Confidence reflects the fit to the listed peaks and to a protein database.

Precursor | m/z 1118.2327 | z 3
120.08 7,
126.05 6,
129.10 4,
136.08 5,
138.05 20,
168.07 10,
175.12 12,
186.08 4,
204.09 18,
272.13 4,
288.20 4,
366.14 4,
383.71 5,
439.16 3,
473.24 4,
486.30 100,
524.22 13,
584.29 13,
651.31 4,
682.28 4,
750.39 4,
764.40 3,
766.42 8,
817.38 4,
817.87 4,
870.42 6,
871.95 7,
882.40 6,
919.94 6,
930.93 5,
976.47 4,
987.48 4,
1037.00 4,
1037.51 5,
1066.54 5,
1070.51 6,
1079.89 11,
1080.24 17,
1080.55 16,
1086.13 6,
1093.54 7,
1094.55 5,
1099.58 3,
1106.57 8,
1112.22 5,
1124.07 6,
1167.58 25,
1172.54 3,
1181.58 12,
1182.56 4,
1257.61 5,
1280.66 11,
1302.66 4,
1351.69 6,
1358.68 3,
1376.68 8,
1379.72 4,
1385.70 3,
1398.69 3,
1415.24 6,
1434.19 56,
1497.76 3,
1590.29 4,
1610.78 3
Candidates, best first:
- DRHDLIAGIDEFLDEVIVLPPGEWDPTIR plus a sodium ion in place of a proton (+21.982 Da), site not determined (fairly high)
Precursor neutral mass: 3351.676 Da
Fragment matches: y(1)+ 175.12, y(2)+ 288.20, y(4)+ 486.30, y(9)+ 1070.51, y(10)+ 1167.58, y(10)++ 584.29, y(11)+ 1280.66, y(12)+ 1379.72, y(15)++ 871.95, y(19)++ 1124.07, y(20)++ 1181.58, y(24)++ 1358.68, y(25)++ 1415.24, y(28)+++ 1079.89, b(2)+ 272.13, b(4)+ 524.22, b(6)+ 750.39, b(10)+ 1106.57, b(14)+ 1610.78, b(16)++ 930.93, b(17)++ 987.48, b(18)++ 1037.00, b(24)++ 1376.68, b(25)++ 1434.19, y(22)-H2O++ 1257.61, precursor-H2O+++ 1112.22, PPGEWD internal 682.28, immonium F 120.08

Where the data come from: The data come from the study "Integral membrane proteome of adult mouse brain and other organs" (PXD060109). The material is from Mus musculus. Label-free quantitative proteomics of integral membrane fractions from brain and other organs of adult wild-type mice, used to compare the abundance of calcium transport systems (PMCA, NCX, SERCA) across tissues. There is one run per tissue. The sample: genotype: wild type; material: kidney; extract: integral membrane fraction (carbonate-extracted); time: adult. Digestion: trypsin.